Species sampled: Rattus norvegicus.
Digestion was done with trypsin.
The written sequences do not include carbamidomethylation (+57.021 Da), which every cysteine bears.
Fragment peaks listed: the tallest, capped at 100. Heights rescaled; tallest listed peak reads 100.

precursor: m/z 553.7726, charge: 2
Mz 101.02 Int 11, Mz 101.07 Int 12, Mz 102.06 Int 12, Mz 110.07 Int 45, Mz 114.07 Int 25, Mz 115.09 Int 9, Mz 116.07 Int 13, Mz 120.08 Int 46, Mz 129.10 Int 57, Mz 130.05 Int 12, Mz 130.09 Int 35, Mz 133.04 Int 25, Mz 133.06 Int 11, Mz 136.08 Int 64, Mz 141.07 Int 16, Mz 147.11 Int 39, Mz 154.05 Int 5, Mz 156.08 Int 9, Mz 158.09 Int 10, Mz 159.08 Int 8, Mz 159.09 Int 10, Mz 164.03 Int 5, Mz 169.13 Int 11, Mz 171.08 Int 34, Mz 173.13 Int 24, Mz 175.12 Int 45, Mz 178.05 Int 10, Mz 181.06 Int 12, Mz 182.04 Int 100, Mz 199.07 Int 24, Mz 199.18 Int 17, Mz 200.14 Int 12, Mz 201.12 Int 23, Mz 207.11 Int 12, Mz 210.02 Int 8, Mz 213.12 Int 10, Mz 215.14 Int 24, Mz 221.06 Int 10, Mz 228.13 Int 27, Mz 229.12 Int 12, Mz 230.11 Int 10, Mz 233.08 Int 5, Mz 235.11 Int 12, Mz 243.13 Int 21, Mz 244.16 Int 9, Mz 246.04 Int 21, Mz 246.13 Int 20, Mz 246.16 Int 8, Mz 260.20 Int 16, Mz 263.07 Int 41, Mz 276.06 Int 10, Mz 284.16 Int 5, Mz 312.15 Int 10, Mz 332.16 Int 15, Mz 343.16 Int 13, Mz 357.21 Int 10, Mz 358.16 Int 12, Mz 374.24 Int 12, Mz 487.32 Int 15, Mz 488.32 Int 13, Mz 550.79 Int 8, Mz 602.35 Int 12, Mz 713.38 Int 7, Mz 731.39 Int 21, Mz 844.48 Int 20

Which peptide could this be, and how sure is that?
1. DM[Oxidation]LEDLNIK (firm)

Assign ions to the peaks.
y1-H2O+ = 129.10 | b2+ = 263.07 | y1+ = 147.11 | y1-NH3+ = 130.09 | b2-CH4SO+ = 199.07 | y6+ = 731.39 | y7+ = 844.48 | y2+ = 260.20 | y4+ = 487.32 | y3+ = 374.24 | imm(E) = 102.06 | y5+ = 602.35 | b3-CH4SO+ = 312.15 | y3-NH3+ = 357.21 | y4++ = 244.16 | y6-H2O+ = 713.38

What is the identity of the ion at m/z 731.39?
The ion observed at m/z 731.39 is y6+. It represents the last 6 residues (EDLNIK), charge 1+.

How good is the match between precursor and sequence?
Using the theoretical m/z of 553.7735, one obtains an error of -1.7 ppm.